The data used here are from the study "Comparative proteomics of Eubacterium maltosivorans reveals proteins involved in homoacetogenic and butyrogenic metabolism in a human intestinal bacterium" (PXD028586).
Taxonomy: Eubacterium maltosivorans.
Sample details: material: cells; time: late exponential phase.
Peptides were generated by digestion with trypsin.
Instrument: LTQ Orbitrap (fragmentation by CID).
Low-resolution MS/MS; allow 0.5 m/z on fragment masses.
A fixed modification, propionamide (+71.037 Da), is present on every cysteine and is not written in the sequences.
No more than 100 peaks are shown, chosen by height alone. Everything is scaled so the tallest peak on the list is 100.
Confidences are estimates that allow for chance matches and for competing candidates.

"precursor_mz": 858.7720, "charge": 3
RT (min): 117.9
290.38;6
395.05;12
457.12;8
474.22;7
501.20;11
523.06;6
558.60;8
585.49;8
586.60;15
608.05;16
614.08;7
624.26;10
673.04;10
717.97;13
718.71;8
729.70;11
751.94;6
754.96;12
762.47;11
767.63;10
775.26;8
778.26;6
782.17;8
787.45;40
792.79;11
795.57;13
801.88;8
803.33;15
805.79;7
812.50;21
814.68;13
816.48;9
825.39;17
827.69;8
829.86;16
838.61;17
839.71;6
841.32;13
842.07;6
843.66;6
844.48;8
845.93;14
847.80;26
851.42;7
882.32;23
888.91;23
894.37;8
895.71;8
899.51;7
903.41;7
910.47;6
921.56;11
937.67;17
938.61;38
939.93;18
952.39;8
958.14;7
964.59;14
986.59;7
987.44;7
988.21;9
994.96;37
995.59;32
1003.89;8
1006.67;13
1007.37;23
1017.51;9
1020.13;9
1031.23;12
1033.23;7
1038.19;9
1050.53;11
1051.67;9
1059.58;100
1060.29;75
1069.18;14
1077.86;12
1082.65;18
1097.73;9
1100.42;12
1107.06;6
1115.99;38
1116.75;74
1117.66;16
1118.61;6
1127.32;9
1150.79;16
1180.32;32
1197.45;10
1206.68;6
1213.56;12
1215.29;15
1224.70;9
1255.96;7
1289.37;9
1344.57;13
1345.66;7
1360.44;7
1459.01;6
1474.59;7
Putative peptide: TNKIEIISAFLEDYGYDTPEKK (confidence 99%)
Error: +1.6 ppm; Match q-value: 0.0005; Observed mass: 2573.294 Da
Fragment ions: 585.49 = y5-NH3, 586.60 = b5, 673.04 = y11²⁺, 787.45 = y20³⁺, 795.57 = b7-NH3, 803.33 = y13²⁺, 812.50 = b7, 825.39 = y21³⁺, 838.61 = y14²⁺, 882.32 = y15²⁺, 899.51 = b8, 937.67 = y8, 938.61 = y16²⁺, 994.96 = y17²⁺, 1059.58 = y18²⁺, 1082.65 = y9-H2O, 1115.99 = y19²⁺, 1150.79 = b20²⁺, 1180.32 = y20²⁺, 1344.57 = y11, 1345.66 = y11 iso1